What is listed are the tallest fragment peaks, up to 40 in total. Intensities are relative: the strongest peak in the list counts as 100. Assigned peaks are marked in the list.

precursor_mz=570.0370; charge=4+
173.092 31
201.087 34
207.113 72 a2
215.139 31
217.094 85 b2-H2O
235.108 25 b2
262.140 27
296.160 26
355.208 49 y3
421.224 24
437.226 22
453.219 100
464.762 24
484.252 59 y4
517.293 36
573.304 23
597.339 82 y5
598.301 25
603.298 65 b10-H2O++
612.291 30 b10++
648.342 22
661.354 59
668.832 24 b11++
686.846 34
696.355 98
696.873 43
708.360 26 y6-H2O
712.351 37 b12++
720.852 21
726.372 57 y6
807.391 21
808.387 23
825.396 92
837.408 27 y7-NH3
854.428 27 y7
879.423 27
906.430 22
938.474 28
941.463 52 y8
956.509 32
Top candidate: YANERDKAQFLSQELEHAK
Est. probability: 90%
Lower-ranked matches: none
Calculated mass: 2276.1186 Da
Intensity explained: 44%
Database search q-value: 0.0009
From protein: Filamin A-interacting protein 1-like (Filip1l, Q6P6L0)
Residues: 661-679
Species: Mus musculus
Precursor neutral mass: 2276.119 Da
Stretches of unproven order: Y1-A2, N3-F10, H17-K19

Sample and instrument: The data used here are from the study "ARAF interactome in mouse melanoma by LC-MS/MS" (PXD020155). The sample was taken from Mus musculus. Recorded for this sample: strain: NRAS-mutated mouse melanoma cells; material: cultured melanoma cells; medium: HAM F-12 with 10% fetal bovine serum; extract: anti-ARAF immunoprecipitation, on-bead tryptic digest. Digestion protease: trypsin. MS/MS on Q Exactive HF-X, fragmentation by HCD.